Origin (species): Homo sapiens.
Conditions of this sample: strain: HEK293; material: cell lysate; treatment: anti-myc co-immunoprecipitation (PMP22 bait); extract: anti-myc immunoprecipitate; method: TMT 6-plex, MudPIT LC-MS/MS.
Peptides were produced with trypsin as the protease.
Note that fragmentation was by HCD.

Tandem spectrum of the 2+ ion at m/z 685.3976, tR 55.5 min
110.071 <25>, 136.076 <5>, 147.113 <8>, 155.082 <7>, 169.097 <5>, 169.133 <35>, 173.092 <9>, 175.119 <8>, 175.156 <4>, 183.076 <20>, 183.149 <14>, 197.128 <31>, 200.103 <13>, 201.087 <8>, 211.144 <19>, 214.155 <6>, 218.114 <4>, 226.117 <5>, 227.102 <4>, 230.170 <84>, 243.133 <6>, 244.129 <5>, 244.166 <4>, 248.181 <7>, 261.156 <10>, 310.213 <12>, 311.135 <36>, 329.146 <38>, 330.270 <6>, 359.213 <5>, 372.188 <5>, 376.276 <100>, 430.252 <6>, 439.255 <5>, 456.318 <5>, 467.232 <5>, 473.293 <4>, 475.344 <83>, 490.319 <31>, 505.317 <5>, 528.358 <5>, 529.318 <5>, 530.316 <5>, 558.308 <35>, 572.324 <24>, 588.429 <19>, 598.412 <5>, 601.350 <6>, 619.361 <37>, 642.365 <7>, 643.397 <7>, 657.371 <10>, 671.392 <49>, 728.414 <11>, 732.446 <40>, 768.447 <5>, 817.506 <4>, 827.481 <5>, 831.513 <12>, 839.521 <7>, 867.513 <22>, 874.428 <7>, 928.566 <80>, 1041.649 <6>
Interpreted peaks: 376.276 -> y1 +K[TMT6plex] | 490.319 -> y2 +N | 619.361 -> y3 +E | 732.446 -> y4 +I | 831.513 -> y5 +V | 928.566 -> y6 +P | 1041.649 -> y7 +L | 201.087 -> b2 +EA | 329.146 -> b3 +Q | 473.293 -> y2-NH3 | 601.350 -> y3-H2O | 183.076 -> b2-H2O | 311.135 -> b3-H2O | 173.092 -> a2 | 310.213 -> internal LPV | 439.255 -> internal PVIE | 230.170 -> whole tag
Peptide: EAQLPVIENK[TMT6plex] (confident)
Theoretical neutral mass: 1368.7816 Da
Precursor mass error: -0.7 ppm
Backbone bonds with an ion: 8 of 9
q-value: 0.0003
Protein: Plasminogen (PLG, P00747)
Protein positions: 718-727
Observed mass: 1368.781 Da
Residues the ladder does not order: E1-A2